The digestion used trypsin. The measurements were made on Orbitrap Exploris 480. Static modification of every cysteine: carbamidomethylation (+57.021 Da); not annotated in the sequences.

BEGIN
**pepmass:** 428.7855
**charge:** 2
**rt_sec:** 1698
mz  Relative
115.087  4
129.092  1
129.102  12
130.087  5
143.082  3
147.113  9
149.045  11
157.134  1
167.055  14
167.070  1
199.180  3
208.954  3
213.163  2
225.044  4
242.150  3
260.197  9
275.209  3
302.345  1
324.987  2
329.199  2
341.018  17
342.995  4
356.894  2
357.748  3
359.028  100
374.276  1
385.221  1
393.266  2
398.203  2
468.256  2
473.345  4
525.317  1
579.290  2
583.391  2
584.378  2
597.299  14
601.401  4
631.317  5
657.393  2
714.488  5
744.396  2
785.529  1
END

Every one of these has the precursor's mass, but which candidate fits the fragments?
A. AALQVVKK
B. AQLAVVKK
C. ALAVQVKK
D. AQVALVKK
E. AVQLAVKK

The answer is AALQVVKK, option A. Matched b and y ion counts: 10 for A, 6 for B, 6 for C, 5 for D and 5 for E.

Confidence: 0.99
Ions assigned: 147.11 y1, 275.21 y2, 374.28 y3, 473.35 y4, 601.40 y5, 714.49 y6, 357.75 y6 2+, 785.53 y7, 393.27 y7 2+, 143.08 b2, 129.10 y1-H2O, 130.09 y1-NH3, 584.38 y5-NH3, 115.09 a2